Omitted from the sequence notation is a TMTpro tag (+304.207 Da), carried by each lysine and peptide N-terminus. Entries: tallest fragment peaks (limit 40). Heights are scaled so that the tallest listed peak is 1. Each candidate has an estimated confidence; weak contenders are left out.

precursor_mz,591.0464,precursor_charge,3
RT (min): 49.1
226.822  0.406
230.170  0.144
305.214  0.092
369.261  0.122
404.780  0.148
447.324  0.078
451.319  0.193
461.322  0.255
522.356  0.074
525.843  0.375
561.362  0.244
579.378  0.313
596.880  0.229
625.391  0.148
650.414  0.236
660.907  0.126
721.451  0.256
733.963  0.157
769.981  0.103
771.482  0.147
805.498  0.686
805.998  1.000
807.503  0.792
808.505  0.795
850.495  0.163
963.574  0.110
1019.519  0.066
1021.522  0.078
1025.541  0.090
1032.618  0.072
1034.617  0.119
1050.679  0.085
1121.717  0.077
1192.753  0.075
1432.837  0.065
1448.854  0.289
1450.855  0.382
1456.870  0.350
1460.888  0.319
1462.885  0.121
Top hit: KALEAAGAK 0.99
PTMs: only the fixed ones
Precursor mass error: -0.6 ppm
Bonds covered: 8 of 8
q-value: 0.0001
Protein's organism: Bdellovibrio bacteriovorus
Observed mass: 1770.117 Da
Fragment matches: {"y1": 451.319, "y2": 522.356, "y3": 579.378, "y4": 650.414, "y5": 721.451, "y6": 850.495, "y7": 963.574, "y8": 1034.617, "b1++": 369.261, "b2++": 404.780, "b3++": 461.322, "b4": 1050.679, "b4++": 525.843, "b5": 1121.717, "b5++": 561.362, "b6": 1192.753, "b6++": 596.880, "b7++": 625.391, "b8++": 660.907, "intact tag": 305.214}

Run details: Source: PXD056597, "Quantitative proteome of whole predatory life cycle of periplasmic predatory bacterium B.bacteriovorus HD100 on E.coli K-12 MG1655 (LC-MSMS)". In terms of species, the sample is from Bdellovibrio bacteriovorus HD100. The sample was digested using trypsin. The instrument was Orbitrap Fusion Lumos.